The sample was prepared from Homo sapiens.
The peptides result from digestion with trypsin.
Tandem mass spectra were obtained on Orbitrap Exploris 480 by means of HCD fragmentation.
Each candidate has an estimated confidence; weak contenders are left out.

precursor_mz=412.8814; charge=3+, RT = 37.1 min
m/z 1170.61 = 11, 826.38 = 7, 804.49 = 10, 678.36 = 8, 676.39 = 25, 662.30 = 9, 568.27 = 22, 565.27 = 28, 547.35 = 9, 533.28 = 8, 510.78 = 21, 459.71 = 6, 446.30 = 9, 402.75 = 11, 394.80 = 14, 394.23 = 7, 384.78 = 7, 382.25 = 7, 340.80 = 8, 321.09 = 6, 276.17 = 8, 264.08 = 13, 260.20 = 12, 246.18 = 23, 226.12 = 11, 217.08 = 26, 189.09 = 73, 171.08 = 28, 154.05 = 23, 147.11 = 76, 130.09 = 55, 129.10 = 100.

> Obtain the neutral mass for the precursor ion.
By the relation M = (m/z − 1.00728) × 3, M is 1235.622 Da.

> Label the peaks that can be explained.
129.10 y1-H2O, 147.11 y1, 189.09 a2, 130.09 y1-NH3, 217.08 b2, 676.39 y6, 246.18 y2, 510.78 y9++, 402.75 y7++, 804.49 y7, 547.35 y5, 446.30 y4, 394.23 y7-NH3++

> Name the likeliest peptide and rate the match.
1. SETDKETSLVK (very high, 99%)

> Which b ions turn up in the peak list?
b2.

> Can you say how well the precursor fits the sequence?
The calculated m/z is 412.8821, so the error is -1.7 ppm.